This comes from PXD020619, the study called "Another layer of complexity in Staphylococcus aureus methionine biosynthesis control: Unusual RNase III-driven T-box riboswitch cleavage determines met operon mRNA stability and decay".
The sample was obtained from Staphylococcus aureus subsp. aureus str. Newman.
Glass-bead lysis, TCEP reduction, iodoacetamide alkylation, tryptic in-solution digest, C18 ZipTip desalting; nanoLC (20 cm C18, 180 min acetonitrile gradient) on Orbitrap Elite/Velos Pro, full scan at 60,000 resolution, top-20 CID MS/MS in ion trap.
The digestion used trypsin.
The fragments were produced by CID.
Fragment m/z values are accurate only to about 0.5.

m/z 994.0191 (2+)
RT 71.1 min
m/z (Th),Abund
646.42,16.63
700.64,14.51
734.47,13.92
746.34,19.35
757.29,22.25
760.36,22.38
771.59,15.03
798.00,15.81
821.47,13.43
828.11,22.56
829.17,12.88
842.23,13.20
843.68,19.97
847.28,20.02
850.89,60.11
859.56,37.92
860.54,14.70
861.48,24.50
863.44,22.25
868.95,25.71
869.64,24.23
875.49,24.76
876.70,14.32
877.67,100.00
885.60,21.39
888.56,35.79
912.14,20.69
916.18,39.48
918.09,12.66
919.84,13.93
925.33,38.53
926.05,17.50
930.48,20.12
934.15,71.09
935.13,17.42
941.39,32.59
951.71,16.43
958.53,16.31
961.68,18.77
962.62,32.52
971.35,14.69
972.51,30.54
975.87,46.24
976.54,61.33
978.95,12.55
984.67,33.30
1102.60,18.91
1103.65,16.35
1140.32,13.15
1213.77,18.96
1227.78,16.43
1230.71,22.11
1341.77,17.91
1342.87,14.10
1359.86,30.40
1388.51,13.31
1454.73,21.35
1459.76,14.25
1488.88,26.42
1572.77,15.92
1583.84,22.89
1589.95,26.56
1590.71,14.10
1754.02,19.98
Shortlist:
- (cam)-VLQTEEQVDKNIEGISK, 85%
Modifications: carbamidomethylation on the N-terminus
Molecular formula: C84H143N23O32
Intensity explained: 40%
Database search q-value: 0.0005
From protein: Tyrosine--tRNA ligase (tyrS, A6QHR2)
Position in protein: 89-105
Observed mass: 1986.024 Da
Residues the ladder does not order: G14-I15, S16-K17
Ion assignments:
ion	m/z
y6	646.42
y7	760.36
y8	888.56
y10	1102.60
y11	1230.71
y12	1359.86
y13	1488.88
y14	1589.95
y15++	859.56
y16++	916.18
b6	757.29
b7	885.60
b8	984.67
b10	1227.78
b11	1341.77
b12	1454.73
b13	1583.84
b15	1754.02
b15++	877.67
y11-NH3	1213.77
y14-NH3	1572.77
y10 iso1	1103.65
b11 iso1	1342.87